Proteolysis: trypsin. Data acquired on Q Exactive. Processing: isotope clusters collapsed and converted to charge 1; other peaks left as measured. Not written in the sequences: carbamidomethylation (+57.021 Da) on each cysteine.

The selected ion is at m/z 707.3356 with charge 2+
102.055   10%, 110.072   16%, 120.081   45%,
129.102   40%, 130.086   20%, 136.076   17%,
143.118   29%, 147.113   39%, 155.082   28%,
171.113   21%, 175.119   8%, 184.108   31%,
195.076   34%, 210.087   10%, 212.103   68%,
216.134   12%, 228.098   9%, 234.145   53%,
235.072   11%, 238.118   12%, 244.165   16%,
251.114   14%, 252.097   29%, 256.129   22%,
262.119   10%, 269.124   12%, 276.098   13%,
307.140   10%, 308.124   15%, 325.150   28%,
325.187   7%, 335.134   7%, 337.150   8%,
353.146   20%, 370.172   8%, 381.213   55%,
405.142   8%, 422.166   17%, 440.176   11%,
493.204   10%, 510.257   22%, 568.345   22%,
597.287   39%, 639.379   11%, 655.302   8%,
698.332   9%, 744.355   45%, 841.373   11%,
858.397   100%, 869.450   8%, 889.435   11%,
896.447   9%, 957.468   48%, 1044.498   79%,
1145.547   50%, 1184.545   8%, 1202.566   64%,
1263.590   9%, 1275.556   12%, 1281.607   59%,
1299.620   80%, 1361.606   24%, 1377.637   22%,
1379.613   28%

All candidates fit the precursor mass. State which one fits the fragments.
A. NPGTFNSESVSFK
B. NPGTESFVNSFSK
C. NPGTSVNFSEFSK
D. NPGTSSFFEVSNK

Option C.

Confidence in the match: almost certain, 99%
Interpreted peaks: y1 147.113; y2 234.145; y3 381.213; y4 510.257; y5 597.287; y6 744.355; y7 858.397; y8 957.468; y9 1044.498; y10 1145.547; y11 1202.566; y12 1299.620; b2 212.103; b3 269.124; b4 370.172; y1-H2O 129.102; y1-NH3 130.086; y2-H2O 216.134; y7-NH3 841.373; y12-H2O 1281.607; b2-NH3 195.076; b3-H2O 251.114; b3-NH3 252.097; b4-NH3 353.146; b5-NH3 440.176; a2 184.108; precursor-H2O++ 698.332; int PG 155.082; int PGT-H2O 238.118; int PGT 256.129; int NF 262.119; immonium E 102.055; immonium F 120.081